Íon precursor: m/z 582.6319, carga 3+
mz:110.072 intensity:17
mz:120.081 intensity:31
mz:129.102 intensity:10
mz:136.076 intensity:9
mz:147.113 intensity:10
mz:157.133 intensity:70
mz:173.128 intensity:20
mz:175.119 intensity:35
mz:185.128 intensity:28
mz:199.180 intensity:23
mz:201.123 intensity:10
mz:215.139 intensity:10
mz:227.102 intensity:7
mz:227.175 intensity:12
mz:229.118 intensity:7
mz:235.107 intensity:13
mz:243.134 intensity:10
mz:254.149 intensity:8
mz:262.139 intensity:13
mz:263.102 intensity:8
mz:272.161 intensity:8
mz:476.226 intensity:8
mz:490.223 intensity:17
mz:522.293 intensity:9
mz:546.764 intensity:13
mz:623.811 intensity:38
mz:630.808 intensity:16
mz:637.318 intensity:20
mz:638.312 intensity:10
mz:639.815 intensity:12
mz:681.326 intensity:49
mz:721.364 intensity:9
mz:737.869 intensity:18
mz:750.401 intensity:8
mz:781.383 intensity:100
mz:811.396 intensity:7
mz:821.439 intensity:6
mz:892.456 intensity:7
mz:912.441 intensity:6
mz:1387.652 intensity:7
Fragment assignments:
ion	m/z
y1+ +R	175.119
y10++	623.811
y11++ +D	681.326
y12++ +I	737.869
y13++ +S	781.383
b2+ +AL	185.128
b3+ +S	272.161
b3-H2O+	254.149
a2+	157.133
internal-LS-CO	173.128
internal-LS	201.123
internal-ID	229.118
internal-DF-CO	235.107
internal-DF	263.102
Imm-F	120.081
Shortlist:
1) ALSIDFEEALRNPDR (0.90)
Monoisotopic mass: 1744.8744 Da; Precursor mass error: -0.3 ppm; Backbone bonds with an ion: 5 of 14; From protein: BTB/POZ domain-containing protein 16 (BTBD16, Q32M84); Protein positions: 42-56; Protein's organism: Homo sapiens

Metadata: The analysed material came from Homo sapiens. Sample details: material: ejaculated spermatozoa. Digestion: trypsin. Precursors were fragmented using HCD.